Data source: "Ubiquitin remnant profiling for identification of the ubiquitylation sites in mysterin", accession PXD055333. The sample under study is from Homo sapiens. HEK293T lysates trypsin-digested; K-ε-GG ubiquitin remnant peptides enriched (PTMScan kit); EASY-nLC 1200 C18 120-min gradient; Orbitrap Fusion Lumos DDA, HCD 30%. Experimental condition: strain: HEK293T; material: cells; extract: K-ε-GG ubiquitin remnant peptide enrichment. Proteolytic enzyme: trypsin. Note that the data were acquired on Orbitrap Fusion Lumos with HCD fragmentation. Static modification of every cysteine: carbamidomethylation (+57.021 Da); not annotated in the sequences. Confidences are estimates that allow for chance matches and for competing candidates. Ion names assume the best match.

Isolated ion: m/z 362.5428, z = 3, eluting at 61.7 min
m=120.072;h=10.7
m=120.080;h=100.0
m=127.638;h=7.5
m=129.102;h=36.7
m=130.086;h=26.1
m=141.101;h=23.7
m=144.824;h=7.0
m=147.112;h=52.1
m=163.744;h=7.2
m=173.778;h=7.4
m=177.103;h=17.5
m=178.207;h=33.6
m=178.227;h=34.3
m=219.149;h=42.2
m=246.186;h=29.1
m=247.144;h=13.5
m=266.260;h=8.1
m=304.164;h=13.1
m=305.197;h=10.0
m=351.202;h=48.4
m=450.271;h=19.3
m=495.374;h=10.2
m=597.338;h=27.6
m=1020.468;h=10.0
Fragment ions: 147.112 [y1]; 351.202 [y3]; 450.271 [y4]; 597.338 [y5]; 247.144 [b2]; 129.102 [y1-H2O]; 130.086 [y1-NH3]; 219.149 [a2]; 304.164 [FVG internal]; 120.080 [immonium F]
ID: VFK[GG]FVGFK
Estimated confidence: almost certain, 99%
Mods: a diglycine remnant of ubiquitin on K3
Monoisotopic mass: 1084.6070 Da
Precursor error: -0.3 ppm
Explained intensity: 64%
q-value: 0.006
Species: Homo sapiens